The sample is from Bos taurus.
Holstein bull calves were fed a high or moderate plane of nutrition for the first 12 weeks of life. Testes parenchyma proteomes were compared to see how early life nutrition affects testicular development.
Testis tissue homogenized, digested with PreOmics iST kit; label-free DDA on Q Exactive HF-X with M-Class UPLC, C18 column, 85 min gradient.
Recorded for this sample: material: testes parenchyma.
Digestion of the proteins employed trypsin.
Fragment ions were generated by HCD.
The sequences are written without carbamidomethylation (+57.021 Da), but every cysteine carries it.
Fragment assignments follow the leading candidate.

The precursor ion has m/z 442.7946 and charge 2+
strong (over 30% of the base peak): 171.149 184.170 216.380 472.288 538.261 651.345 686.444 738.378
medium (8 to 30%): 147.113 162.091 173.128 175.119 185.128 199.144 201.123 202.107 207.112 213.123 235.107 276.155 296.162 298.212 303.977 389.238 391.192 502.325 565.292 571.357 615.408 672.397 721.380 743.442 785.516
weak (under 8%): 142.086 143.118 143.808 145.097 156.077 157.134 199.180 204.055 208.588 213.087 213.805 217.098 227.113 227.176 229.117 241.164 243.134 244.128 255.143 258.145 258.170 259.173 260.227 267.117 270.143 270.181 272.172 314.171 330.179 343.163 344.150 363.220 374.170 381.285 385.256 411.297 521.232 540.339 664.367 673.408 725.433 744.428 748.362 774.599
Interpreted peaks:
147.113 y1 +K
276.155 y2 +E
389.238 y3 +L
502.325 y4 +L
615.408 y5 +L
686.444 y6 +A
785.516 y7 +V
199.144 b2 +VV
270.181 b3 +A
258.145 y2-H2O
171.149 a2
298.212 int. ALL
411.297 int. ALLL
Top hit: VVALLLEK
ID confidence: 0.99
Competing matches: nothing close
Mods: none | Elemental formula: C42H77N9O11 | Mass error: +0.4 ppm | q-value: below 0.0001 | Protein: Basement membrane-specific heparan sulfate proteoglycan core protein (LAMA1, F1MEG3) | Protein positions: 1357-1364 | Species: Bos taurus | Observed mass: 883.575 Da